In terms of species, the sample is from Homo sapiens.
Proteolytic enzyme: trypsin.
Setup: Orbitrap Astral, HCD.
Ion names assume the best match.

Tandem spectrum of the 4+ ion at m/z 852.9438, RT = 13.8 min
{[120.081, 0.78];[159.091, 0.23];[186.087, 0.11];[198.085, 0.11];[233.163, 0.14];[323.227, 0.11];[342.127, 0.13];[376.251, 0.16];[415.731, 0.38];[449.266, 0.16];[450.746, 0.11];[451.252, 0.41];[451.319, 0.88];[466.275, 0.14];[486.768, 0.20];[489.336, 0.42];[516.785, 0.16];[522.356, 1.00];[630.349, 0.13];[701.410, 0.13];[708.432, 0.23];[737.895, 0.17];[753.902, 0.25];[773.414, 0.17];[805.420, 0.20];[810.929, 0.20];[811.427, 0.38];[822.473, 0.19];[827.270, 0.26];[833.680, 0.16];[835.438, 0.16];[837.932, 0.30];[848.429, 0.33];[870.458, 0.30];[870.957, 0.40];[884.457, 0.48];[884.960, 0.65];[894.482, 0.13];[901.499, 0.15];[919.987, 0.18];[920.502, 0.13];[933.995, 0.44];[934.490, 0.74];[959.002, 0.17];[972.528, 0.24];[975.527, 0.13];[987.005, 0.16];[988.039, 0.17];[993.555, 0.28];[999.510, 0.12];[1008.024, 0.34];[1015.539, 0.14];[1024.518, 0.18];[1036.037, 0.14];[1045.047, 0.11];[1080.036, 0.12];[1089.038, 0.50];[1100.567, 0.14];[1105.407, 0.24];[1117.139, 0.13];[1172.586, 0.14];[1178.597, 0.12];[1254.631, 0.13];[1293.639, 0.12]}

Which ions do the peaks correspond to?
466.275 = y4, 516.785 = y9^2, 630.349 = y12^2 +GAV, 737.895 = y14^2 +TN, 773.414 = y15^2 +A, 837.932 = y16^2 +E, 894.482 = y17^2 +I, 959.002 = y18^2 +E, 1024.518 = y19^2 +M, 1089.038 = y20^2 +E, 1254.631 = y23^2 +AFI, 376.251 = b1 +(+304.21)-A, 489.336 = b2 +L, 701.410 = b4 +PD, 901.499 = b6 +EA, 972.528 = b7 +A, 1015.539 = y9-NH3, 1080.036 = y20-H2O^2, 848.429 = precursor-H2O^4, 342.127 = internal PDE, 120.081 = F immonium

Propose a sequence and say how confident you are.
(+304.21)-ALPDEAAFIEMEIEATNGAVPQGQRPPPR, 99%

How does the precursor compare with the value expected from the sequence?
Calc. m/z 852.9440, error -0.2 ppm.

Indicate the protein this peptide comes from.
Palmitoyltransferase ZDHHC9 (ZDHHC9, Q9Y397), residues 97 to 125.

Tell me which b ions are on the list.
b1, b2, b4, b6 and b7.